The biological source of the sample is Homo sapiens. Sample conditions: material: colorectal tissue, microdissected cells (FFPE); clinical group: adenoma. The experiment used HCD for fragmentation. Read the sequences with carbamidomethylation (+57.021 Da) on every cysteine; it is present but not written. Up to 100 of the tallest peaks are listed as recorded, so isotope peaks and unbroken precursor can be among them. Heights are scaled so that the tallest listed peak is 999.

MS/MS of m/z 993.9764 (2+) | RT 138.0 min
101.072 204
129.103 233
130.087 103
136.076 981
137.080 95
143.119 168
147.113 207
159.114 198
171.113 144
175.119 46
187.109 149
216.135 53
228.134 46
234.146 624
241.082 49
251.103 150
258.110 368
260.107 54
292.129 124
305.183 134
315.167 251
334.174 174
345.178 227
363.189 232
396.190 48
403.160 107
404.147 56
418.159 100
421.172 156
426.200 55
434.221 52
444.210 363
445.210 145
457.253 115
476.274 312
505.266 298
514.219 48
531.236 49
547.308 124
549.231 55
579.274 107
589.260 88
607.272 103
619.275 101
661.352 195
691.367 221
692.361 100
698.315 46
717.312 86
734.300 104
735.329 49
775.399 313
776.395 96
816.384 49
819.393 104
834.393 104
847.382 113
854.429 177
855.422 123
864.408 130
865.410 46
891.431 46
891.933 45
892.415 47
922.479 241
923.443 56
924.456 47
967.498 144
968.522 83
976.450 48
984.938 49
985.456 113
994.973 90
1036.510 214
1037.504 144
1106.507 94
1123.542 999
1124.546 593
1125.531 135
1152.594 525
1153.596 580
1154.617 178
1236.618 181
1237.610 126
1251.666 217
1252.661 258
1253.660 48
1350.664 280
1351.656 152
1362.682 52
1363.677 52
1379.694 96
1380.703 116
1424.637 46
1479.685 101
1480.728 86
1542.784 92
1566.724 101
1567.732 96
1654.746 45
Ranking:
#1 GLYSSENISNFNNALESK: firm
Modified residues: none; Elemental formula: C85H131N23O32; Precursor mass error: +2.6 ppm; Share of listed intensity explained: 56%; Bond coverage: 16 of 17; From protein: PDZ and LIM domain protein 1 (PDLIM1, O00151); Location: 149-166; Protein's organism: Homo sapiens; Precursor neutral mass: 1985.938 Da; Order not fixed by the main ion series: G1-L2
Assignments:
y1	147.113
y2	234.146
y3	363.189
y4	476.274
y5	547.308
y6	661.352
y7	775.399
y8	922.479
y9	1036.510
y10	1123.542
y11	1236.618
y12	1350.664
y13	1479.685
y14	1566.724
b2	171.113
b3	334.174
b8	864.408
y1-H2O	129.103
y1-NH3	130.087
y2-H2O	216.135
y3-H2O	345.178
y10-NH3	1106.507
b6-H2O	619.275
b7-NH3	734.300
b8-NH3	847.382
a2	143.119
prec-NH3^2+	985.456
NI internal	228.134
YS internal	251.103
NIS internal	315.167
SSEN internal	418.159
SENI internal	444.210
imm. Y	136.076
imm. Y isotope	137.080
SENI internal isotope	445.210
b8 isotope	865.410
y9 isotope	1037.504
y10 isotope	1124.546
y12 isotope	1351.656
y14 isotope	1567.732